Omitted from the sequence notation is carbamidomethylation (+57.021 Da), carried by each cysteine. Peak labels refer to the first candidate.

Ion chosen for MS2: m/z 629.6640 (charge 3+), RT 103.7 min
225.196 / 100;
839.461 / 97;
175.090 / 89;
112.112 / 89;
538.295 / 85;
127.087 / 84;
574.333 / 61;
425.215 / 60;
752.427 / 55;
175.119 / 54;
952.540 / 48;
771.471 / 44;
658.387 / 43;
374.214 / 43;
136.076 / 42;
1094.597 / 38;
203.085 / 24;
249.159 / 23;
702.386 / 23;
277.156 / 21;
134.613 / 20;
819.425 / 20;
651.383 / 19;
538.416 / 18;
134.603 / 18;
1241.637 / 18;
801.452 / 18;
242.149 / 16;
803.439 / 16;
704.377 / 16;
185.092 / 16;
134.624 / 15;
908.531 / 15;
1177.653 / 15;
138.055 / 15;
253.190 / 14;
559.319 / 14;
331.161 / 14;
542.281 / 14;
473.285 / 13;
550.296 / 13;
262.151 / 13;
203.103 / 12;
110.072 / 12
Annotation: 136.08 [imm. Y], 175.09 [a2], 175.12 [y1], 185.09 [TT-H2O internal], 203.09 [b2], 203.10 [TT internal], 242.15 [GAI internal], 249.16 [LY-CO internal], 262.15 [y2], 277.16 [LY internal], 331.16 [TTGA internal], 425.22 [y3], 538.30 [y4], 550.30 [y9^2], 651.38 [y5], 704.38 [y13-H2O^2], 752.43 [y6], 839.46 [y7], 952.54 [y8], 1177.65 [y11-CH4SO]
Candidate sequences:
1. AMTTGAIAAM(+15.99)LSTILYSR (98%)
Modifications: oxidation on M10
Elemental formula: C81H139N21O26S2
Theoretical neutral mass: 1885.9642 Da
Error: +3.2 ppm
Bond coverage: 10 of 17
Source protein: Proteasome subunit beta type-1 (PSMB1, P20618)
Organism: Homo sapiens
Order not fixed by the main ion series: A1-M2, T3-A9

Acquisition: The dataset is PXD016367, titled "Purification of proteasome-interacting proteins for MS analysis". Species of origin: Homo sapiens. Sample details: strain: HCT116; material: cells; genotype: PSMD6-EGFP-3xFLAG knock-in (homozygous); treatment: formaldehyde cross-linking 0.2%; extract: anti-FLAG pull-down, FLAG peptide elution. For digestion, trypsin was used. Data were collected with HCD fragmentation on Q Exactive.